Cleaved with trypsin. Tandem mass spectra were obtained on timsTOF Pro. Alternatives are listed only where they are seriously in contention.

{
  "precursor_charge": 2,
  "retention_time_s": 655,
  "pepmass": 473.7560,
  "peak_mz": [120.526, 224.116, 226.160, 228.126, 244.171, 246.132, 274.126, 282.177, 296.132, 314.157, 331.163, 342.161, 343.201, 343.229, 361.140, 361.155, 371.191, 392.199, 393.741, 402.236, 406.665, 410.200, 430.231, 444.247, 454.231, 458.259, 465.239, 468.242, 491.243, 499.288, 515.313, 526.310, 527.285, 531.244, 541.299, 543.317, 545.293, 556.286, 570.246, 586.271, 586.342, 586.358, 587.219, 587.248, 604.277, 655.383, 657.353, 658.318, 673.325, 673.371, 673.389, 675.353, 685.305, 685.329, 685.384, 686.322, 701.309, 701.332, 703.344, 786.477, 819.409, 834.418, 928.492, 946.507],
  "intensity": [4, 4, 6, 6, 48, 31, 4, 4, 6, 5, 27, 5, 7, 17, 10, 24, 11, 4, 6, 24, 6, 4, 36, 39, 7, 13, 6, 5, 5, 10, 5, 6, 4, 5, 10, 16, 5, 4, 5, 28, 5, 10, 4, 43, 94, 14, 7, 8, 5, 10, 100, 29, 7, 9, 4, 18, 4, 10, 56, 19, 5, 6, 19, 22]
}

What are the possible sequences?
{"C[+57.0215]LSKDVPK": 0.99}

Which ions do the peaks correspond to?
* 246.132 = a2
* 274.126 = b2
* 331.163 = internal SKD
* 343.201 = internal KDV
* 343.229 = y3
* 361.155 = b3
* 393.741 = y7++
* 430.231 = internal SKDV
* 444.247 = internal LSKD
* 458.259 = y4
* 465.239 = p-NH3++
* 586.271 = b5-H2O
* 586.358 = y5
* 587.248 = b5-NH3
* 604.277 = b5
* 655.383 = y6-H2O
* 673.389 = y6
* 675.353 = a6
* 685.329 = b6-H2O
* 686.322 = b6-NH3
* 703.344 = b6
* 786.477 = y7
* 946.507 = p

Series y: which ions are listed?
y3, y4, y5, y6 and y7.